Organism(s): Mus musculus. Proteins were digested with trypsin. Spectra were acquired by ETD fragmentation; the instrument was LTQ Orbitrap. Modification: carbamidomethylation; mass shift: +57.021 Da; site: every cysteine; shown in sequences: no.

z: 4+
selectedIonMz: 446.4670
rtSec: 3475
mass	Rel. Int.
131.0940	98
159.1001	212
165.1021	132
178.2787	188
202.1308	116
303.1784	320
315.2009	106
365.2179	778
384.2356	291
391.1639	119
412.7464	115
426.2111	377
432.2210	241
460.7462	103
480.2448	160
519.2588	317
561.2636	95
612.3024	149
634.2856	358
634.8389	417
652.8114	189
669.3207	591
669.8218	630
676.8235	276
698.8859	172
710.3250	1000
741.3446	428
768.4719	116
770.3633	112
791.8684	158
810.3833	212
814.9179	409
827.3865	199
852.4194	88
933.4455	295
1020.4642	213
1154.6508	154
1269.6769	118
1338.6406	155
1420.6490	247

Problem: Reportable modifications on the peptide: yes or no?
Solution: No, none.

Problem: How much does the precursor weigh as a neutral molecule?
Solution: 1781.839 Da, which is the difference m/z − 1.00728 multiplied by 4.

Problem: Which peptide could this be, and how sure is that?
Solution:
1. FLSDHPHLVCEETAK, very strong

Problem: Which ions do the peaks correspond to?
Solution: z1 131.0940, c1 165.1021, z2 202.1308, z3 303.1784, c3 365.2179, c7 2+ 426.2111, z4 432.2210, c4 480.2448, z5 561.2636, c10 2+ 612.3024, z11 2+ 652.8114, c11 2+ 676.8235, z12 2+ 710.3250, c12 2+ 741.3446, c13 2+ 791.8684, z14 2+ 810.3833, c14 2+ 827.3865, z8 933.4455, z12+H 1420.6490